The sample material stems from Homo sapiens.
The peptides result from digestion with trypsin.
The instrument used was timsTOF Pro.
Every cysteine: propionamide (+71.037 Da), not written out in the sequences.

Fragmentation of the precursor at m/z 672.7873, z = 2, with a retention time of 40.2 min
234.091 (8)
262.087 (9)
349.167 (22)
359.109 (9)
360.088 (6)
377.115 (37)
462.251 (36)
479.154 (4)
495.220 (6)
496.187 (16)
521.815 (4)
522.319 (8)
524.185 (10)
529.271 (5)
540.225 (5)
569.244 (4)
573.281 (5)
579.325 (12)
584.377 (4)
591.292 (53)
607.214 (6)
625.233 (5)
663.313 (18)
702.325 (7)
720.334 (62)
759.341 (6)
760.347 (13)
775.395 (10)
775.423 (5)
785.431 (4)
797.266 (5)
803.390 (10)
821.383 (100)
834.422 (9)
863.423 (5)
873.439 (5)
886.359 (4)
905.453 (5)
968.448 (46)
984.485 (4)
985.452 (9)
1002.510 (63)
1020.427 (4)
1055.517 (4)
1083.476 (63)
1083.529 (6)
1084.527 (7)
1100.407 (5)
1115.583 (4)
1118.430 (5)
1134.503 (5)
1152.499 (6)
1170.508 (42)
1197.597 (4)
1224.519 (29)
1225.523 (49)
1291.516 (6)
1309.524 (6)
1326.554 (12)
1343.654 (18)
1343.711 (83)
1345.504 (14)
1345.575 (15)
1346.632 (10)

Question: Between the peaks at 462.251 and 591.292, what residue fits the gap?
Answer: The gap equals 129.041 and corresponds to glutamate (E), which has a residue mass of 129.043.

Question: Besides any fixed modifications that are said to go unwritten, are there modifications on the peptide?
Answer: No modification to report.

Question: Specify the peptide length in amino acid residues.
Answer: It has 10 residues.

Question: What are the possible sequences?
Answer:
1. CSDFTEEICR - 0.99

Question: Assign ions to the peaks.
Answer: 234.091 is a2, 262.087 is b2, 349.167 is y2, 359.109 is b3-H2O, 377.115 is b3, 462.251 is y3, 496.187 is a4, 524.185 is b4, 573.281 is y4-H2O, 591.292 is y4, 607.214 is b5-H2O, 625.233 is b5, 702.325 is y5-H2O, 720.334 is y5, 821.383 is y6, 968.448 is y7, 1083.476 is y8, 1152.499 is y9-H2O, 1170.508 is y9

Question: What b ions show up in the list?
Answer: b2, b3, b4 and b5.

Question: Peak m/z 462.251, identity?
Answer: m/z 462.251 = y3; the last 3 residues (ICR), charge 1+.